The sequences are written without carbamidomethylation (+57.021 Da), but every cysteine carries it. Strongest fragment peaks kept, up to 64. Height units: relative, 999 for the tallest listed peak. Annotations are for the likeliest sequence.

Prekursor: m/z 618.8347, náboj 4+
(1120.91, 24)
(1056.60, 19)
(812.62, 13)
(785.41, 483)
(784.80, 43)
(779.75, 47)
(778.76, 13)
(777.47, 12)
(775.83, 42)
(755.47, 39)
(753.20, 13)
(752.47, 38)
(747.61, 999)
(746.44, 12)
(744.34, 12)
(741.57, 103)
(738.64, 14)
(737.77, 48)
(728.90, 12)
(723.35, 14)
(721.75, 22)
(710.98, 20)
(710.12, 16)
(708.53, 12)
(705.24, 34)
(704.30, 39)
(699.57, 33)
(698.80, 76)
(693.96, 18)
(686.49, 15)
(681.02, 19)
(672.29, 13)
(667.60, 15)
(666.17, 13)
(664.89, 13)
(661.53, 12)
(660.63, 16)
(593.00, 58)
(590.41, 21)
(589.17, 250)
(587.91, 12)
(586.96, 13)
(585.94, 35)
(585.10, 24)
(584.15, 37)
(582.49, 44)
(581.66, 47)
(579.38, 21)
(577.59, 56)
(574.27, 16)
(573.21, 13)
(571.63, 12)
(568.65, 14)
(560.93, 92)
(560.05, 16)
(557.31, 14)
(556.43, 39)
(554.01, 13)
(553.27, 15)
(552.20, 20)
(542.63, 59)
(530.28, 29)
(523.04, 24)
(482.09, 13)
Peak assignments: 593.00 -> b11++, 741.57 -> b22-H2O+++, 747.61 -> b22+++, 755.47 -> b14++, 785.41 -> b23+++
Candidate sequences: {"DKVLTEGKVLTPDLGGKSGTNEIT": "secure"}
Modified residues: none
Calculated monoisotopic mass: 2471.3119 Da
Precursor mass error: -0.9 ppm
Share of listed intensity explained: 50%
Bonds covered: 4 of 23
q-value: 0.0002
Source protein: Homoisocitrate dehydrogenase (lys12, O14104)
Location: 330-353
Neutral mass: 2471.310 Da
Order not shown by the fragments: D1-T11, P12-L14, G15-E22

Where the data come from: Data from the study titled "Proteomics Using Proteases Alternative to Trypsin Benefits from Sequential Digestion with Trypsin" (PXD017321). Biological source: Schizosaccharomyces pombe OY26. Sample conditions: strain: oy26; material: whole cell lysate; extract: in-gel digest with AspN. Peptides were produced with Asp-N as the protease. Fragment spectra were generated by CID and measured on LTQ Orbitrap Elite. Fragment m/z values are accurate only to about 0.5.